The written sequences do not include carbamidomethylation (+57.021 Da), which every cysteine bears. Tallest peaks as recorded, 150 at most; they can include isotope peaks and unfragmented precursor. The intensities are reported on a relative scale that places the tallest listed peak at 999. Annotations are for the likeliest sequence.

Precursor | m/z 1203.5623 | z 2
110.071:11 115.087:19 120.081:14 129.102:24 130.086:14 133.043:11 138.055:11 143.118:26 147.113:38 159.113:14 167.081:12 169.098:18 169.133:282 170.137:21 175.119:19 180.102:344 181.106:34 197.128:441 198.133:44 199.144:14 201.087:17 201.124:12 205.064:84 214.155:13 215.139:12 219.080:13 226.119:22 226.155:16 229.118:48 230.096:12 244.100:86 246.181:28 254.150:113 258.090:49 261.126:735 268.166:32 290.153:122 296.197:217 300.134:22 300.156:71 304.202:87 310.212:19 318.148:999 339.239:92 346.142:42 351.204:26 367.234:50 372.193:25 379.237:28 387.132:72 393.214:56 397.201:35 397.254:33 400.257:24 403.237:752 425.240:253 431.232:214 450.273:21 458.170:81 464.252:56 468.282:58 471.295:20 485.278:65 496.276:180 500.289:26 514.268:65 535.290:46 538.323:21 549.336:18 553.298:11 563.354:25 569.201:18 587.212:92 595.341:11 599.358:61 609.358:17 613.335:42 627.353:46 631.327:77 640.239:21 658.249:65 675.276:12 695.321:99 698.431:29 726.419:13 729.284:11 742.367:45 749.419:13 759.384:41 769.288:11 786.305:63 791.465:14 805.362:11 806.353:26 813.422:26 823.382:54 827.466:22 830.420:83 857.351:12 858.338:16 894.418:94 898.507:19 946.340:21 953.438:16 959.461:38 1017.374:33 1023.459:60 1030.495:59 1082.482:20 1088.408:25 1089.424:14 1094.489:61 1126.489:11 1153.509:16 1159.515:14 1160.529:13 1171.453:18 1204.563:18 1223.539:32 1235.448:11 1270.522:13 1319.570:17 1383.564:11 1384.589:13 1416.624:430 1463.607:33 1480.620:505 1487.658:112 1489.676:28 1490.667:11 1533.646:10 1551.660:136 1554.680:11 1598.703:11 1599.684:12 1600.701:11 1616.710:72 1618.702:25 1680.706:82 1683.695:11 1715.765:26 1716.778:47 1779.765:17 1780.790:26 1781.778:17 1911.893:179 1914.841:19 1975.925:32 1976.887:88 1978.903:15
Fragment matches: 147.113 is y1 +K | 246.181 is y2 +V | 393.214 is y3 +M[+15.9949] | 464.252 is y4 +A | 535.290 is y5 +A | 695.321 is y6 +C | 823.382 is y7 +Q | 894.418 is y8 +A | 1023.459 is y9 +E | 1094.489 is y10 +A | 1223.539 is y11 +E | 1383.564 is y12 +C | 1480.620 is y13 +P | 1551.660 is y14 +A | 1680.706 is y15 +E | 1779.765 is y16 +V | 261.126 is b2 +LM[+15.9949] | 318.148 is b3 +G | 431.232 is b4 +I | 627.353 is b6 +PV | 726.419 is b7 +V | 129.102 is y1-H2O | 130.086 is y1-NH3 | 400.257 is y4-CH4SO | 471.295 is y5-CH4SO | 631.327 is y6-CH4SO | 759.384 is y7-CH4SO | 806.353 is y7-NH3 | 830.420 is y8-CH4SO | 959.461 is y9-CH4SO | 1030.495 is y10-CH4SO | 1319.570 is y12-CH4SO | 1416.624 is y13-CH4SO | 1463.607 is y13-NH3 | 1487.658 is y14-CH4SO | 1533.646 is y14-H2O | 1616.710 is y15-CH4SO | 1715.765 is y16-CH4SO | 1911.893 is y18-CH4SO | 197.128 is b2-CH4SO | 254.150 is b3-CH4SO | 300.134 is b3-H2O | 367.234 is b4-CH4SO | 563.354 is b6-CH4SO | 791.465 is b8-CH4SO | 290.153 is a3 | 403.237 is a4 | 599.358 is a6 | 698.431 is a7 | 268.166 is int. GIP | 296.197 is int. PVV | 300.156 is int. VEA | 310.212 is int. IPV | 387.132 is int. PCE | 425.240 is int. PVVE | 458.170 is int. EAPC | 496.276 is int. PVVEA | 587.212 is int. PCEAE | 658.249 is int. PCEAEA | 133.043 is imm(C(cam)) | 198.133 is b2-CH4SO M+1 | 1716.778 is y16-CH4SO M+1
Suggested sequence: LM[+15.9949]GIPVVEAPCEAEAQCAAM[+15.9949]VK
Reliability: 0.99
Alternatives: none
Modifications: oxidation on M2 and oxidation on M20
Elemental formula: C100H168N26O34S4
Calculated monoisotopic mass: 2405.1099 Da
Error: +0.1 ppm
Explained intensity: 73%
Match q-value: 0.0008

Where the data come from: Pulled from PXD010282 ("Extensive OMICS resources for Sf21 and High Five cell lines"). The study covers Spodoptera frugiperda and Trichoplusia ni. Sample details: strain: Sf21; material: cells; extract: tryptic peptides, high pH reversed-phase prefractionated; method: MaxQuant Andromeda peak list, HCD FTMS. The sample was digested using trypsin. The software merged each recognised isotope cluster into one peak at charge 1.